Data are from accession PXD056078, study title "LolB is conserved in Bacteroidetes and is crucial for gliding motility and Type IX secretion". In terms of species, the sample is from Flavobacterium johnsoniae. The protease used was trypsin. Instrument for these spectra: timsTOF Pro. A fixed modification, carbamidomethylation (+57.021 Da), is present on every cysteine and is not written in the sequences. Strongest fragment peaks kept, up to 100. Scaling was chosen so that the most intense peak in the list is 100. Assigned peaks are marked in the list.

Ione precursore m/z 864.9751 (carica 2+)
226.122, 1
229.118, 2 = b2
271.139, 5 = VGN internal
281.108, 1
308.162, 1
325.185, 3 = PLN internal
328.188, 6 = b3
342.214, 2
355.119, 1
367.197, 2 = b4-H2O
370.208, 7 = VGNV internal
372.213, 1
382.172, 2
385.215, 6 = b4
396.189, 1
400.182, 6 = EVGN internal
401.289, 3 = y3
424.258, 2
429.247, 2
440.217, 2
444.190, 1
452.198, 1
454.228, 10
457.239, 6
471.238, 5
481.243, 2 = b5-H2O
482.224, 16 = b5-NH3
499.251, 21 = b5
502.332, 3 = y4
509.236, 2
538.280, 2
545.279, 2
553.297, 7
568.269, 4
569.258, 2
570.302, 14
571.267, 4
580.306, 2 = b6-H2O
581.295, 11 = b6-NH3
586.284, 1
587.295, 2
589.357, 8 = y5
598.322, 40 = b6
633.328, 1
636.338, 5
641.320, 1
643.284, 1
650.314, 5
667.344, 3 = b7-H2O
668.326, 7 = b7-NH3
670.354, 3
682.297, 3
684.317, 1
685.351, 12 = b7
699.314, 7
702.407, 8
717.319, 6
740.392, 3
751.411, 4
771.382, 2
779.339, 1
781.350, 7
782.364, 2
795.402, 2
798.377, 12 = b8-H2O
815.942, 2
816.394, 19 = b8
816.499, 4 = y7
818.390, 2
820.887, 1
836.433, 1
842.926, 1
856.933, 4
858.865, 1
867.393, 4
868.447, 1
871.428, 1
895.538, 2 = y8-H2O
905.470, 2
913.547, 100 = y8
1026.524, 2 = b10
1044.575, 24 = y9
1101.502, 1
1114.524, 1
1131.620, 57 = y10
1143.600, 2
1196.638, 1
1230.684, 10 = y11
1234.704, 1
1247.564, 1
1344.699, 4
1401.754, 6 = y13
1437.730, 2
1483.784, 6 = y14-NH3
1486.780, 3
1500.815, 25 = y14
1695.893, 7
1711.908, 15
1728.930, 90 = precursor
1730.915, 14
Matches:
1. VEVGNVSMPLNSTLIR | secure
Backbone bonds with an ion: 12 of 15
Protein's organism: Flavobacterium johnsoniae